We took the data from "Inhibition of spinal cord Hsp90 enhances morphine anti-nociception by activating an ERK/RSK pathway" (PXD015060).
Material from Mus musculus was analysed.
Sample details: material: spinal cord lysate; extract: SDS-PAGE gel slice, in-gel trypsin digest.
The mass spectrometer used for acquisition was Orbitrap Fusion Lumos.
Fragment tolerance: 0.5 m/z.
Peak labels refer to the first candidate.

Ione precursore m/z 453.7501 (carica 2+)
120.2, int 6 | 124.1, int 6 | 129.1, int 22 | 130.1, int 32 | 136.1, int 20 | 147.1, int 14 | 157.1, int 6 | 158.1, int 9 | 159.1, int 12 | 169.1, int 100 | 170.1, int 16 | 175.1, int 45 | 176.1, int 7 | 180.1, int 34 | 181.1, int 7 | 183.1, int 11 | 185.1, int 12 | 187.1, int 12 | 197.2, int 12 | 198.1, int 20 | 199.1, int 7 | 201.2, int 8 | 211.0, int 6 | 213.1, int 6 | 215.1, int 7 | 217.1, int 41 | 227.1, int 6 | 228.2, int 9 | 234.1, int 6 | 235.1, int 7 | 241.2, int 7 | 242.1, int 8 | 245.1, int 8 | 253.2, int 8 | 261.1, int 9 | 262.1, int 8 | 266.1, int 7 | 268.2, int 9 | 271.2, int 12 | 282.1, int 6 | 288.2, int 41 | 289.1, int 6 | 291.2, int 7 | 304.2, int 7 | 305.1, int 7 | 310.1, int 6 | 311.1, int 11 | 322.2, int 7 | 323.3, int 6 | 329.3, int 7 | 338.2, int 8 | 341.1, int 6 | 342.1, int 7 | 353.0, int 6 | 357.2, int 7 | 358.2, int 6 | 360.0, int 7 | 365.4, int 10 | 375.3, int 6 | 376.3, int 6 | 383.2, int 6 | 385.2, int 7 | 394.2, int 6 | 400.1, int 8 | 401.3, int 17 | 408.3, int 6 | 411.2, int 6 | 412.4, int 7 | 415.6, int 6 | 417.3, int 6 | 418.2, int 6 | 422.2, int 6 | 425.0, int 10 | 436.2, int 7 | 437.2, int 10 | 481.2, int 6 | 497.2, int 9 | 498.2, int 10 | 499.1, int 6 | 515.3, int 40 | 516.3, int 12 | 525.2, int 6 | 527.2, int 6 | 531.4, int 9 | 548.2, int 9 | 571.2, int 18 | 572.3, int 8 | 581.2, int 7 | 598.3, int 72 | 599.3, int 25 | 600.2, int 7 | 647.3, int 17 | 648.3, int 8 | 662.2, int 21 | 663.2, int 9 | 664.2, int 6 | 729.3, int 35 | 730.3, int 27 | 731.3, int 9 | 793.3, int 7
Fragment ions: 175.1 -> y1, 217.1 -> a2, 288.2 -> y2, 515.3 -> y4, 662.2 -> y5, 401.3 -> y3, 516.3 -> y4 isotope, 271.2 -> y2-NH3, 498.2 -> y4-NH3, 663.2 -> y5 isotope, 158.1 -> y1-NH3, 245.1 -> b2, 793.3 -> y6, 157.1 -> y1-H2O, 227.1 -> b2-H2O, 383.2 -> y3-H2O
Best candidate: LMM[+15.9949]NLLR
Confidence: very high, 98%
Modified residues: oxidation on M3
Molecular formula: C38H71N11O10S2
Error: +3.3 ppm
Explained intensity: 23%
Bonds covered: 6 of 6
Order taken from the database: none